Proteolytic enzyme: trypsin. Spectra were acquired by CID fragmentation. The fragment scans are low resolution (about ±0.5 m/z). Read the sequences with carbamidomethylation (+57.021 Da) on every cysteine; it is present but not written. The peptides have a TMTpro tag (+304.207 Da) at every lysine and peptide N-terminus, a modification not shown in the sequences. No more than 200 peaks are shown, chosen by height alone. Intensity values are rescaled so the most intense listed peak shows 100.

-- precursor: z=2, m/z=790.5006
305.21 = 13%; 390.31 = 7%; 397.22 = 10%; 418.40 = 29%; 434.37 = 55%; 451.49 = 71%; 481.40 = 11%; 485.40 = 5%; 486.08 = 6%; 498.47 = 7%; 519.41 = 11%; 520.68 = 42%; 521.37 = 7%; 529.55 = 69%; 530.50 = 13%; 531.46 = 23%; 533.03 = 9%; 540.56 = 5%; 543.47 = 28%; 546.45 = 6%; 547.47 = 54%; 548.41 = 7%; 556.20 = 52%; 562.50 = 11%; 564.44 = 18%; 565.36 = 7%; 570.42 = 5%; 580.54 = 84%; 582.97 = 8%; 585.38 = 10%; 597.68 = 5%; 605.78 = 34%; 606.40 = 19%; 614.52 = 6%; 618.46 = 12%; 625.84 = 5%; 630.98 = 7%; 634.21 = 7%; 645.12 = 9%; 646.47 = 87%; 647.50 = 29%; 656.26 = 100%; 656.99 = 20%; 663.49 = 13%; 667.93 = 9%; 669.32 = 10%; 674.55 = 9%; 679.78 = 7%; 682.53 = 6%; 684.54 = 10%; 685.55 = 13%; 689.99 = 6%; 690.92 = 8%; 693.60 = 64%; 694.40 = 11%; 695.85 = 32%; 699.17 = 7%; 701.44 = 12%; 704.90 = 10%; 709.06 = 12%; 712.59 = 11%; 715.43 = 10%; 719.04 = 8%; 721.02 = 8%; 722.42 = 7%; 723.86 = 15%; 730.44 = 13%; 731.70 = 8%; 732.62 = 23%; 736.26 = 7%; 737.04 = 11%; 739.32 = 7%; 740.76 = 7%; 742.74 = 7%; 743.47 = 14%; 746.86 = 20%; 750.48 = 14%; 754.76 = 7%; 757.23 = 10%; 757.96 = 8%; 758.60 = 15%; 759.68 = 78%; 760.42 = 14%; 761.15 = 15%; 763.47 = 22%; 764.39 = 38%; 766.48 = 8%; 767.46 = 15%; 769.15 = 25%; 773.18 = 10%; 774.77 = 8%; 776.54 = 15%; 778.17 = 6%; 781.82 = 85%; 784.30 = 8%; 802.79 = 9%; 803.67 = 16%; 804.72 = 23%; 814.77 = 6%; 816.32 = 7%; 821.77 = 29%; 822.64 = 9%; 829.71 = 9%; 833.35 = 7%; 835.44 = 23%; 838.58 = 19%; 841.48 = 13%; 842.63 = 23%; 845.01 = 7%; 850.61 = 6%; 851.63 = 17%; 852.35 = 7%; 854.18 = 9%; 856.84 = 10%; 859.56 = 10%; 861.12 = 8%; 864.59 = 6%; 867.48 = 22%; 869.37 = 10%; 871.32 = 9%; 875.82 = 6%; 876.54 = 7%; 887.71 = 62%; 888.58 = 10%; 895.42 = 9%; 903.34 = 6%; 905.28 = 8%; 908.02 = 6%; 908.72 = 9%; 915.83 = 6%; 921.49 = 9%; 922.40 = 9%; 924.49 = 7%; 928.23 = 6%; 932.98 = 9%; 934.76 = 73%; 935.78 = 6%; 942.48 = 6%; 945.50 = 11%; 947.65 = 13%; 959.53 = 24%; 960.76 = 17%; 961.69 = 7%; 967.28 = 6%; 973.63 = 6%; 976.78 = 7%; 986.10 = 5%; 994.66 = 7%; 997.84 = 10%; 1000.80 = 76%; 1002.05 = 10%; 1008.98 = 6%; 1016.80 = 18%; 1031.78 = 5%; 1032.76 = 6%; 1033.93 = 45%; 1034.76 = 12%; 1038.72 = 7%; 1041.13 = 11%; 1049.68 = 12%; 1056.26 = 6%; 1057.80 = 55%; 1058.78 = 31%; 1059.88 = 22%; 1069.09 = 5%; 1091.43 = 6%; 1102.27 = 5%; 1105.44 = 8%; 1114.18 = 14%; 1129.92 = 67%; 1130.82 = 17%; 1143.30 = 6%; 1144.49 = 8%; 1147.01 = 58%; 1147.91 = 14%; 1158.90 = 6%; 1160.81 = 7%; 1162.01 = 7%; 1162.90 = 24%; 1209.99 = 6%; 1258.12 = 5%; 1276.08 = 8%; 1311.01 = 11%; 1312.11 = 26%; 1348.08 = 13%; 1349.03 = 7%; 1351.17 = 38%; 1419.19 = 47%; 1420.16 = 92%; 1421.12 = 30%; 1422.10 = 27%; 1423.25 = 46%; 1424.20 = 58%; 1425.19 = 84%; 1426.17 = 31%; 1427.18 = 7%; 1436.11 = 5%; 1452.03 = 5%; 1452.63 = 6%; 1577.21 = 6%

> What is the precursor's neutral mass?
The m/z less the proton mass (1.00728), all multiplied by 2, is 1578.987 Da.

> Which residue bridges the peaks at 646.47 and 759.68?
Measured gap 113.21 versus residue mass 113.08: a match to leucine or isoleucine (L/I).

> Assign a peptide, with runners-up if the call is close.
EIVLQLEK 0.99

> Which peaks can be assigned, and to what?
646.47 is b3; 781.82 is precursor-H2O 2+; 580.54 is y2; 759.68 is b4; 1000.80 is b6; 934.76 is y5; 451.49 is y1; 529.55 is b2-H2O; 1129.92 is b7; 693.60 is y3; 887.71 is b5; 1147.01 is y7; 434.37 is b1; 547.47 is b2; 1033.93 is y6; 821.77 is y4; 647.50 is b3 isotope; 1016.80 is y6-NH3; 1130.82 is b7 isotope; 803.67 is y4-H2O; 1147.91 is y7 isotope; 530.50 is b2-H2O isotope; 1034.76 is y6 isotope; 519.41 is a2; 562.50 is y2-H2O; 694.40 is y3 isotope; 888.58 is b5 isotope; 822.64 is y4 isotope; 731.70 is a4; 548.41 is b2 isotope; 935.78 is y5 isotope

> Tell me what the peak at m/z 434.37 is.
You are looking at b1 at m/z 434.37, which corresponds to the first residue (E), charge 1+.

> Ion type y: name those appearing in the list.
y1, y2, y3, y4, y5, y6 and y7.

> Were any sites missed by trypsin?
The peptide contains none.